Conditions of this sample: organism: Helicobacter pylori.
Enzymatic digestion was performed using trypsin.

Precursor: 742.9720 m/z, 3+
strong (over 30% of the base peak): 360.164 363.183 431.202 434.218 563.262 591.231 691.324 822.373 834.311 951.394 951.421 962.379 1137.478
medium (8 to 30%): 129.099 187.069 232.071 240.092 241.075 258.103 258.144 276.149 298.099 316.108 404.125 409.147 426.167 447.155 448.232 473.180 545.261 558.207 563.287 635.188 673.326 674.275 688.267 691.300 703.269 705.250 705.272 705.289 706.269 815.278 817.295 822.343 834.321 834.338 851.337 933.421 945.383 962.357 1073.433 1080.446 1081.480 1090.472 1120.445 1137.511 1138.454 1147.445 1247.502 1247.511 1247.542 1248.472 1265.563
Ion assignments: 276.149 (y2), 363.183 (y3), 434.218 (y4), 563.262 (y5), 691.324 (y6), 822.373 (y7), 951.421 (y8), 1080.446 (y9), 1137.478 (y10), 360.164 (b3), 431.202 (b4), 591.231 (b5), 705.289 (b6), 834.321 (b7), 962.379 (b8), 1147.445 (b10), 703.269 (b12++), 258.144 (y2-H2O), 545.261 (y5-H2O), 673.326 (y6-H2O), 1120.445 (y10-NH3), 1247.511 (y11-H2O), 1248.472 (y11-NH3), 688.267 (b6-NH3), 817.295 (b7-NH3), 409.147 (b7-NH3++), 473.180 (b8-NH3++), 1073.433 (b9-NH3), 187.069 (int(GE)), 447.155 (int(GEEM))
Leading candidate: KAC[Carbamidomethyl]AC[Carbamidomethyl]NEQQGEEMQEASEK - 99%
Mods: carbamidomethylation on C3 and carbamidomethylation on C5
Elemental formula: C85H139N27O37S3
Theoretical neutral mass: 2225.8987 Da
Error: -2.0 ppm
Backbone bonds with an ion: 15 of 18
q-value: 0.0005
From protein: Protein GrpE (grpE, A0AAE7DTC8)
Residues: 22-40
Organism: Helicobacter pylori
Measured neutral mass: 2225.894 Da
Order taken from the database: K1-C3, E18-K19